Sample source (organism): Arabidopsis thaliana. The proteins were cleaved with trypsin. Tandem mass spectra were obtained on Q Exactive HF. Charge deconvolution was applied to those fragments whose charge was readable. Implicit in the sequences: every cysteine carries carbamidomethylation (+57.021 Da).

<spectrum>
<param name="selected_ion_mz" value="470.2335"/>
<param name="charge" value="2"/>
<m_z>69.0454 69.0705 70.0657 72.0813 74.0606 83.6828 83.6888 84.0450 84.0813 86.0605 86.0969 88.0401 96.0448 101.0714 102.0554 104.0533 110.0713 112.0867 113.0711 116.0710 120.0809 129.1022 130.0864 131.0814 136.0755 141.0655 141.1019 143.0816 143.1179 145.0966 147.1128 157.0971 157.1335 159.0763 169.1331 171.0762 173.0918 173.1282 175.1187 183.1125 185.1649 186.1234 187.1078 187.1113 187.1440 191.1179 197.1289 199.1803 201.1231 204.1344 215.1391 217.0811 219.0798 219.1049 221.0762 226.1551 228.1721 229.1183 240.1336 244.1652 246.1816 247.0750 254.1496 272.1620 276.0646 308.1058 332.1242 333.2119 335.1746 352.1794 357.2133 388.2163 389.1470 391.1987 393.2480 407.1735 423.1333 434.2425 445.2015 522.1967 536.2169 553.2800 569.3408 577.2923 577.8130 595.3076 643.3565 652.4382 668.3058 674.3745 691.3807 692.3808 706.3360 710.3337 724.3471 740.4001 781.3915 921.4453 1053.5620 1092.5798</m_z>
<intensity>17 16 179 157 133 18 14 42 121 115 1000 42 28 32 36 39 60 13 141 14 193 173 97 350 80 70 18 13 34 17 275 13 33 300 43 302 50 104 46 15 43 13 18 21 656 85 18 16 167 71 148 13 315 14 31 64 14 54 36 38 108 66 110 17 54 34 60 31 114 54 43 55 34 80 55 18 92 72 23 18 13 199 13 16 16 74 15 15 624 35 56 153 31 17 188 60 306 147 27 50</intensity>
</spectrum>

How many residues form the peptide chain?
8 amino acid residues.

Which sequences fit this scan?
1. GTIDCFVK | 99%

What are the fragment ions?
72.0813	imm V
74.0606	imm T
84.0813	imm K-17
86.0969	imm L/I
88.0401	imm D
120.0809	imm F
129.1022	y1-18
130.0864	y1-17
131.0814	a2
141.0655	b2-18
147.1128	y1
159.0763	b2
187.1440	internal TI-28
197.1289	internal TI-18
201.1231	internal ID-28
215.1391	internal TI
228.1721	y2-18
229.1183	internal ID
244.1652	a3
246.1816	y2
254.1496	b3-18
272.1620	b3
276.0646	internal DC
308.1058	internal CF
389.1470	internal IDC
391.1987	y6^2+
393.2480	y3
407.1735	internal CFV
423.1333	internal DCF
536.2169	internal IDCF
553.2800	y4
668.3058	y5
781.3915	y6

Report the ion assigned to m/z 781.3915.
m/z 781.3915 is y6: the last 6 residues (IDCFVK), charge 1+.